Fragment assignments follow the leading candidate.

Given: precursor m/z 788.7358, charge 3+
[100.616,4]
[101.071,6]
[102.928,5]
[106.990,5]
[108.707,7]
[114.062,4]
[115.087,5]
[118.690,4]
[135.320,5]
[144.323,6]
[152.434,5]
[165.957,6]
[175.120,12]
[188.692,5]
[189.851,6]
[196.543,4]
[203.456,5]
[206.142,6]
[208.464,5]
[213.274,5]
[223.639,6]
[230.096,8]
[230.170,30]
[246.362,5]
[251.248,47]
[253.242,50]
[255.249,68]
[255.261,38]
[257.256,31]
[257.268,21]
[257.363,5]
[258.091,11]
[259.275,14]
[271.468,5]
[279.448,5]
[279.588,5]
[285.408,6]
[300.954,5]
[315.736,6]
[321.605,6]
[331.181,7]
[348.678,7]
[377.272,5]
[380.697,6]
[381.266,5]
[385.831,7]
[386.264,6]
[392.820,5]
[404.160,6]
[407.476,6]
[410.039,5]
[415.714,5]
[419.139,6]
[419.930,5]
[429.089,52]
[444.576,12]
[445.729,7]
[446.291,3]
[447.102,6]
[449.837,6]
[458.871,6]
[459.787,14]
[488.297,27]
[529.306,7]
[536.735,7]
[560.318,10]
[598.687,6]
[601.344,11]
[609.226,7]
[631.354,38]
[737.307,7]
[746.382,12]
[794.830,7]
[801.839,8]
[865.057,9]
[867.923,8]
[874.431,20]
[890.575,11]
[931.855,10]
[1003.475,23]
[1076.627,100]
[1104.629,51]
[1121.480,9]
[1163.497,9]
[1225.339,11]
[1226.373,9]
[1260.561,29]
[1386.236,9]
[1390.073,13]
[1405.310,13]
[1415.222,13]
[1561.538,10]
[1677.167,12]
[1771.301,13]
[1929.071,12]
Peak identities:
175.120	y1 +R
560.318	y5
631.354	y6 +A
746.382	y7 +D
874.431	y8 +Q
1003.475	y9 +E
1163.497	y10 +C[Carbamidomethyl]
1260.561	y11 +P
459.787	b4++
488.297	b5++ +G
1104.629	b6 +E
601.344	b7++ +P
386.264	b3-H2O++
1076.627	a6
101.071	imm. Q
230.170	tag ion
Best candidate: [TMT6plex]-K[TMT6plex]TTEGEPC[Carbamidomethyl]EQDALQSGR
Conf.: confident, 99%
Backbone bonds with an ion: 10 of 16; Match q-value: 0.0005

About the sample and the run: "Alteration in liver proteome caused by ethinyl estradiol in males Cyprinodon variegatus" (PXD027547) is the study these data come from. Species of origin: Cyprinodon variegatus. Digestion enzyme: trypsin. Which instrument? LTQ Orbitrap Elite.